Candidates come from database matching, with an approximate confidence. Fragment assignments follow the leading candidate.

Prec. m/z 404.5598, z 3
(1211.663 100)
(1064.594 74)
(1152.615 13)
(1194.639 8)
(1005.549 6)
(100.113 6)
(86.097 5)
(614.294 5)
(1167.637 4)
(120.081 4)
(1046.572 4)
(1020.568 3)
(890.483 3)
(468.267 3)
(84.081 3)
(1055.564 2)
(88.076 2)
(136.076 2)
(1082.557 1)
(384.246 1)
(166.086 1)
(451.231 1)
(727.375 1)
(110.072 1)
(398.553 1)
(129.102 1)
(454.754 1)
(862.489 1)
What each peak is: imm(L/I) 86.097 | imm(F) 120.081 | imm(Y) 136.076 | y1 166.086 | b3 384.246 | precursor-H2O³⁺ 398.553 | y3 451.231 | b4-NH3 468.267 | y4 614.294 | y5 727.375 | a7 862.489 | b7 890.483 | y8 1055.564 | precursor 1211.663
Match: RARTIYERF
Conf.: fairly high
Formula: C54H86N18O14 | From protein: Crooked neck-like protein 1 (CRNKL1, Q9BZJ0) | Position in protein: 361-369 | Protein's organism: Homo sapiens

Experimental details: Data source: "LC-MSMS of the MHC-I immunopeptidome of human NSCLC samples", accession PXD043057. In terms of species, the sample is from Homo sapiens. Proteogenomic study of the MHC class I immunopeptidome of primary non-small cell lung cancer tumors, using sample-specific RNA-seq databases to identify MHC I-associated peptides and classify them as mutated or unmutated tumor antigens. All runs are tumor samples from individual patients, some injected twice, with no treatment or control groups. Recorded for this sample: material: lung tumor tissue; clinical group: non-small cell lung carcinoma; extract: MHC class I immunoprecipitation (W6/32), eluted peptides. The peptides were not produced by a protease digestion step. The mass spectrometer was orbitrap.